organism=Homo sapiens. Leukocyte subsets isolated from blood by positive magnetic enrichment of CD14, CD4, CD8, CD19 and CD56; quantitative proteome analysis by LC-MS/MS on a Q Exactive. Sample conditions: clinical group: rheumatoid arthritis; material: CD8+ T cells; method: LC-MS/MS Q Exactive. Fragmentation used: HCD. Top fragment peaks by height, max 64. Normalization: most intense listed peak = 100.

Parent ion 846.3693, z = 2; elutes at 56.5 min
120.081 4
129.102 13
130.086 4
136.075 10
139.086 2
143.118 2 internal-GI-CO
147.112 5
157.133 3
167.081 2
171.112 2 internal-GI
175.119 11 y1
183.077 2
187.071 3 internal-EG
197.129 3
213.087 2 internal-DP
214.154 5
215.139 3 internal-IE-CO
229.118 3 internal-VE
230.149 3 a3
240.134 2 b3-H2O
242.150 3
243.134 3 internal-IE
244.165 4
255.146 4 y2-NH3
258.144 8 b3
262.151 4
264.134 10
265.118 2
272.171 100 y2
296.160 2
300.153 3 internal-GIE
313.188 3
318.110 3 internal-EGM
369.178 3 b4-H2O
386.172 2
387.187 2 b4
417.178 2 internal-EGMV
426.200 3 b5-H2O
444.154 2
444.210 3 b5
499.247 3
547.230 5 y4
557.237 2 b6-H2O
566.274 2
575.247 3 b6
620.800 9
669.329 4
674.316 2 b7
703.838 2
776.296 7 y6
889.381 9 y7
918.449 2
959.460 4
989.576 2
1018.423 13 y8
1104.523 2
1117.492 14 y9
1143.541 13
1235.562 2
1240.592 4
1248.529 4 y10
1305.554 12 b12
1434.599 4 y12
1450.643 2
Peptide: SGIEGMVELNDC[+57.0215]DPR (99%)
Explained intensity: 64%; Bond coverage: 11 of 14; Measured neutral mass: 1690.724 Da